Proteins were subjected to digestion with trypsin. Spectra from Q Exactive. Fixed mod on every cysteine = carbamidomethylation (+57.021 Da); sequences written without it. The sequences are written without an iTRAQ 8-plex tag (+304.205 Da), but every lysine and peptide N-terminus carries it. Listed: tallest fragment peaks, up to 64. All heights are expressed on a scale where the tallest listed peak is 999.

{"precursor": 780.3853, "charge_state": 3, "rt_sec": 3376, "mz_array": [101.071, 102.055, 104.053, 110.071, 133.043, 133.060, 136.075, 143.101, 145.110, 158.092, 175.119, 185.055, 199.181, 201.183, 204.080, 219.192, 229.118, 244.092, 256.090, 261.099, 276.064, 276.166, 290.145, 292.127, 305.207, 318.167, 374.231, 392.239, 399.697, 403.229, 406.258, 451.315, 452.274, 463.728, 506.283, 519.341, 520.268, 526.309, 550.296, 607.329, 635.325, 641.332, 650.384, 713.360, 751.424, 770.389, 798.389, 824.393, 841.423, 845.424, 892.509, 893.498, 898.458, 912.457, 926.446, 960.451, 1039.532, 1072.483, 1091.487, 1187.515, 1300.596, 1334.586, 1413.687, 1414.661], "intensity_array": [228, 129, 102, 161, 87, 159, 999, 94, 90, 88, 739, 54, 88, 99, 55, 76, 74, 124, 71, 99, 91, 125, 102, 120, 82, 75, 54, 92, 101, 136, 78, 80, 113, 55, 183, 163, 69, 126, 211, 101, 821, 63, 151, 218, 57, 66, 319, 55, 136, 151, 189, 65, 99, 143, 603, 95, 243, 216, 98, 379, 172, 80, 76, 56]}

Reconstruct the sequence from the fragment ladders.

Since the precursor at m/z 780.3853 has charge 3+, its neutral mass is 2338.134 Da.

With water plus a proton (19.018) as the starting point, the y ladder from the C-terminus reads:
y1 175.119: +156.101 = R
y2 290.145: +115.026 = D
y3 403.229: +113.084 = L/I
y4 550.296: +147.067 = F
y5 713.360: +163.064 = Y
y6 841.423: +128.063 = Q
y7 912.457: +71.034 = A
y8 1072.483: +160.026 = C(+57.02)
y9 1187.515: +115.032 = D
y10 1300.596: +113.081 = L/I
y11 1413.687: +113.091 = L/I
Last y ion to MH+: 925.45 = a gap of unknown composition

From a start of one proton (1.007), the b ions read from the N-terminal end:
b1 392.239: +391.232 = S with the terminal +304.21
b2 506.283: +114.044 = N
b3 635.325: +129.042 = E
b4 798.389: +163.064 = Y
b5 926.446: +128.057 = Q
b6 1039.532: +113.086 = L/I

Match = SNEYQLIDCAQYFLDR, mass (calc.) = 2338.121 Da. Caveat: nothing in these steps tells L from I.

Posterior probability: 90%
Marked peaks: 136.075: imm. Y | 635.325: b3 | 175.119: y1 | 926.446: b5 | 1187.515: y9 | 798.389: b4 | 1039.532: b6 | 101.071: imm. Q | 713.360: y5 | 1072.483: y8 | 550.296: y4 | 506.283: b2 | 1300.596: y10 | 912.457: y7 | 841.423: y6 | 403.229: y3 | 102.055: imm. E | 244.092: int(NE) | 292.127: int(YQ) | 290.145: y2 | 607.329: a3 | 898.458: a5 | 392.239: b1 | 276.064: int(DC) | 158.092: y1-17 | 133.043: imm. C(cam) | 1413.687: y11 | 229.118: int(ID) | 824.393: y6-17